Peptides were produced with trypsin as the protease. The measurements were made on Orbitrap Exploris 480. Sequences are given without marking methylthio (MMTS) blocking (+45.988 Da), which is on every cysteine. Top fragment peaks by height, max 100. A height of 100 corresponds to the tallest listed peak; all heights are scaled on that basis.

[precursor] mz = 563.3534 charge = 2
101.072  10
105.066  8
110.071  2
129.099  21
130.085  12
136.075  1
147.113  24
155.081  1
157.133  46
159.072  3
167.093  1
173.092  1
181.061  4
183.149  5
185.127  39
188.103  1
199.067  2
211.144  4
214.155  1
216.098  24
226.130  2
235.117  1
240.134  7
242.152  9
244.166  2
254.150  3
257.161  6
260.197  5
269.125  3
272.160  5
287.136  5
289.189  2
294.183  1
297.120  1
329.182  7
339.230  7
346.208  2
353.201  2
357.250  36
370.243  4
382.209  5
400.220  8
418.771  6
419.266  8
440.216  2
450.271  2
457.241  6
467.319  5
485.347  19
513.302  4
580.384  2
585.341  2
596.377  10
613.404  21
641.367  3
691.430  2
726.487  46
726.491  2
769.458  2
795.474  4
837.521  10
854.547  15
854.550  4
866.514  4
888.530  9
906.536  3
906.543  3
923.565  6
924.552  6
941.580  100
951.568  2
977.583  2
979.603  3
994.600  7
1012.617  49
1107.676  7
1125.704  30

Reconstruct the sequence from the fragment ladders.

Precursor m/z = 563.3534, charge = 2+, neutral mass = 1124.692 Da.

y series, reading in from the C-terminus, initial value water plus a proton (19.018):
y1 147.113: +128.095 = K
y2 260.197: +113.084 = L/I
y3 357.250: +97.053 = P
y4 485.347: +128.097 = K
y5 613.404: +128.057 = Q
y6 726.487: +113.083 = L/I
y7 854.547: +128.060 = Q
y8 941.580: +87.033 = S
y9 1012.617: +71.037 = A
Remaining mass between the last y ion and MH+: 113.08 = L/I

The b ladder begins at 1.007 (a proton) and is read from the N-terminus:
b2 185.127: +184.120 = a gap consistent with A + L/I
b3 272.160: +87.033 = S
b4 400.220: +128.060 = Q
b5 513.302: +113.082 = L/I
b6 641.367: +128.065 = Q
b7 769.458: +128.091 = K
b8 866.514: +97.056 = P
b9 979.603: +113.089 = L/I
MH+ - H2O - last b ion: 128.09 = K

Peptide matched to the spectrum: LASQLQKPIK, computed mass 1124.692 Da. These steps cannot tell L from I.

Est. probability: 0.99
Interpreted peaks: y1 147.11; y2 260.20; y3 357.25; y4 485.35; y5 613.40; y6 726.49; y7 854.55; y8 941.58; y9 1012.62; b2 185.13; b3 272.16; b4 400.22; b5 513.30; b6 641.37; b7 769.46; b8 866.51; b9 979.60; y1-NH3 130.09; y5-NH3 596.38; y7-NH3 837.52; y7-NH3 2+ 419.27; y8-H2O 923.57; y8-NH3 924.55; y9-H2O 994.60; b3-H2O 254.15; b4-H2O 382.21; a2 157.13; a3 244.17; p 1125.70; internal PI-CO 183.15; internal SQ-CO 188.10; internal PI 211.14; internal QL-CO 214.16; internal SQ 216.10; internal QL 242.15; internal QK 257.16; internal ASQ-H2O 269.13; internal ASQ 287.14; internal SQL 329.18; internal LQK 370.24; internal SQLQ 457.24; immonium Q 101.07